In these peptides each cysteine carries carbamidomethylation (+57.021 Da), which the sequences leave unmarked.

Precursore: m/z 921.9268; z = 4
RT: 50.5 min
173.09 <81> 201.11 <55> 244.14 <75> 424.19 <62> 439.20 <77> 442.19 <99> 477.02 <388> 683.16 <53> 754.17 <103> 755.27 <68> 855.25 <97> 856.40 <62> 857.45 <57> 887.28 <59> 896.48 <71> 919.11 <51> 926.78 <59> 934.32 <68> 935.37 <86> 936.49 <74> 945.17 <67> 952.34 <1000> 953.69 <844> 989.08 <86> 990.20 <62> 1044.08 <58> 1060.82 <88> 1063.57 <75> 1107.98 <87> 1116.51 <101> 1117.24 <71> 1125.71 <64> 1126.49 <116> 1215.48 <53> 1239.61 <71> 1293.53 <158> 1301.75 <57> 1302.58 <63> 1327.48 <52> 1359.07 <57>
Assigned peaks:
m/z 173.09: a(2)+ or b(4)++
m/z 201.11: b(2)+
m/z 439.20: y(3)+
m/z 442.19: b(5)-H2O+
m/z 477.02: y(8)++
m/z 683.16: y(5)+
m/z 754.17: y(6)+
m/z 855.25: y(7)+
m/z 856.40: y(7)+ iso1
m/z 934.32: y(8)-H2O+
m/z 935.37: y(8)-NH3+
m/z 952.34: y(8)+
m/z 989.08: b(19)++
m/z 1116.51: b(22)-H2O++ or b(33)+++
m/z 1125.71: b(22)++
m/z 1239.61: y(11)+
m/z 1301.75: b(26)-H2O++
Proposed sequence: EAGSDFGPETSPVLHLDHSADSPVSSLPTAEDTYR
Match confidence: probable, 90%
Modified residues: none; Formula: C158H238N42O60; Precursor error: -2.2 ppm; Intensity explained: 51%; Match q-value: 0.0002; Source protein: Protein TANC1 (TANC1, Q9C0D5); Position in protein: 19-53; Species: Homo sapiens

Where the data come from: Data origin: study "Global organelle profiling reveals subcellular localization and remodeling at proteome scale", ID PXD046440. Species listed for the study: Homo sapiens and Human coronavirus OC43. Enzyme: trypsin. How were the spectra acquired? On Orbitrap Fusion Lumos, using HCD. Fragment masses are of low resolution, good to about 0.5 m/z.